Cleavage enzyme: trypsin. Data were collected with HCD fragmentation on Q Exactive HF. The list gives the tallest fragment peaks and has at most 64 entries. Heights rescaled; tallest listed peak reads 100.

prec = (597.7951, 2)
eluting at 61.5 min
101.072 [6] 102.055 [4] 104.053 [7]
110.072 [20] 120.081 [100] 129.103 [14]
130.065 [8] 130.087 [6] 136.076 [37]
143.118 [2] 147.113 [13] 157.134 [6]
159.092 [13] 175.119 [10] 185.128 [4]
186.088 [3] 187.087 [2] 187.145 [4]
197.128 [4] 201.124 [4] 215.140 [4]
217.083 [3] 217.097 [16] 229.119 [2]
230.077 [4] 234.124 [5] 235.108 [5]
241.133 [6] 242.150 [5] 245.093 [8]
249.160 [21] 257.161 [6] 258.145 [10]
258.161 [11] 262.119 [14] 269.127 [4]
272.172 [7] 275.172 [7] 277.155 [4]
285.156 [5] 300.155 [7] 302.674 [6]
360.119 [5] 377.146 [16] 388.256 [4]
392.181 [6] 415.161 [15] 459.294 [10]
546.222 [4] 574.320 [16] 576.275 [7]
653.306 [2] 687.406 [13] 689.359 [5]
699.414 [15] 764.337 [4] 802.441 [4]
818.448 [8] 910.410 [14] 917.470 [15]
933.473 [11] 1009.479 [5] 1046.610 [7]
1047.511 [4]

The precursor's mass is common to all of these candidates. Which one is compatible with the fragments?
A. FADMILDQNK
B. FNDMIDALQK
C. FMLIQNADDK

B

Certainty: almost certain, 99%
Fragment matches:
147.113: y1
275.172: y2
388.256: y3
459.294: y4
574.320: y5
687.406: y6
818.448: y7
933.473: y8
1047.511: y9
262.119: b2
377.146: b3
129.103: y1-H2O
130.087: y1-NH3
257.161: y2-H2O
258.145: y2-NH3
245.093: b2-NH3
360.119: b3-NH3
234.124: a2
157.134: int(AL-CO)
185.128: int(AL)
201.124: int(ID-CO)
229.119: int(ID)
230.077: int(ND)
242.150: int(LQ)
300.155: int(IDA)
101.072: Q immonium
104.053: M immonium
120.081: F immonium